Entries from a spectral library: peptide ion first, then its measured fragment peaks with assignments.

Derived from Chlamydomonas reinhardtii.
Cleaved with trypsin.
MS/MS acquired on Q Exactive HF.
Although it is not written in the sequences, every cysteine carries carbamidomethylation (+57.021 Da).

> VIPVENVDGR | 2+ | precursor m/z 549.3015
102.055 2 immonium E
120.081 4
129.102 14
131.118 2
136.076 12
147.113 6
159.113 14
167.081 1
169.134 6
175.087 2
175.119 16 y1
185.164 3 a2
187.070 2
187.107 9
187.144 3
193.095 1
204.134 1
207.113 4
208.178 1
214.119 1
218.149 1
219.136 4
223.167 1
232.140 6 y2
239.094 2
242.149 4
244.094 2
246.151 2
249.158 2
251.104 4
254.115 5
257.124 2
259.108 2
270.108 3
274.188 2
279.161 6
282.182 4
305.124 3
326.176 4
361.197 6
369.194 4
371.168 2
371.238 5
384.272 4
388.143 4
393.249 4
398.196 4
420.213 4
424.183 6
428.285 5
433.157 2
443.221 6 y8^2
451.231 3
456.290 11
466.191 10
479.262 2
485.269 23
500.281 9
507.253 10
540.294 7 prec-H2O^2
560.282 8 y5
581.218 14
598.358 8
634.300 13
642.353 26
648.382 17
685.431 23
689.323 51 y6
696.241 16
724.374 29
784.419 15
786.405 12
788.403 23 y7
797.292 69
820.417 17
838.422 64
855.542 100
885.440 30 y8
910.382 57
Est. probability: 0.98

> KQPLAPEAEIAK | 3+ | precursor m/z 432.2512
102.055 2 immonium E
120.081 8 b2-H2O^2
129.102 18 y1-H2O
130.087 4 y1-NH3
136.076 7
147.113 8 y1
155.117 2
157.134 2
158.093 2
175.119 12
201.087 4 int(EA)
201.123 2 y2-NH3
208.953 5
210.950 5
211.144 4 int(PL)
219.136 4
222.123 2
227.102 9 int(PE)
240.134 6 b2-NH3
244.166 2
246.156 3
257.162 4 b2
275.207 2
281.197 3
282.181 18 int(PLA)
288.204 2
294.181 2
298.140 9 int(APE)
306.147 2
306.677 3
314.169 6 int(AEI)
323.170 3
328.198 6
330.130 5 int(EAE)
331.234 9 y3
337.187 8 b3-NH3
339.204 3 int(QPL)
347.175 2
354.213 13 b3
361.027 6
365.257 3
371.241 1
383.213 9
392.230 3
399.186 3
400.269 3
413.159 3
418.722 3
427.184 30 int(PEAE)
427.302 12
429.271 4
439.301 6 a4
450.275 17 b4-NH3
460.270 5 y4
467.297 25 b4
470.309 6
490.277 3
497.264 4
515.286 4
516.749 4
517.264 2
521.310 23 b5-NH3
531.293 2
531.312 46 y5
534.307 6
538.336 33 b5
540.264 9 int(PEAEI)
542.290 6
550.810 7
553.268 4
557.311 5
562.304 11
565.313 5
574.328 12
589.311 4
595.239 9
602.325 14
606.331 9
612.349 27
621.336 6
628.336 9
642.343 14 y6-H2O
652.434 8
660.358 51 y6
669.366 23
676.342 2
684.373 6
691.344 13
715.436 2
721.383 16
732.357 5
749.406 13
749.409 8
757.406 100 y7
793.412 4
799.305 1
836.439 16
892.463 9
937.483 26
1087.593 4
Est. probability: 0.99

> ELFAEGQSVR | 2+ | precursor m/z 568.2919
101.071 1 immonium Q
120.081 15 immonium F
129.102 9
130.087 2
136.076 11
147.113 6
155.082 1
159.077 1
159.092 3
175.119 13 y1
185.165 6
191.118 4 int(FA-CO)
195.112 1
197.128 4
203.104 2
203.117 6
207.113 2
210.025 1
210.211 2
215.139 23 a2
218.150 1
219.113 3 int(FA)
219.136 3
221.129 2
223.532 1
225.123 3 b2-H2O
227.105 1
229.118 2
235.112 2
243.133 14 b2
246.156 2
249.160 4
251.120 5
254.150 3
258.146 2
272.171 4
274.188 1 y2
278.154 2
288.202 2
299.139 1
303.176 3
313.260 3
315.131 2 int(EGQ)
322.189 2
331.165 1
334.178 3
343.205 6 y3-H2O
345.227 5
360.201 2
364.149 4
369.250 2
372.193 7 b3-H2O
373.212 3
402.185 3
441.210 4
474.211 4
478.275 6
489.277 8 y4
512.227 4
523.263 5
533.272 8
540.281 6
546.298 51 y5
557.304 19
594.304 7
618.321 5
621.282 10
633.312 6
657.341 10
661.323 16
675.339 58 y6
681.309 6
688.359 10
697.329 11
703.351 8
709.326 11
744.378 44
746.377 84 y7
775.369 8
779.435 8
792.410 8
796.387 11
808.388 13
842.396 9
859.426 47
881.425 25
893.445 100 y8
Est. probability: 0.99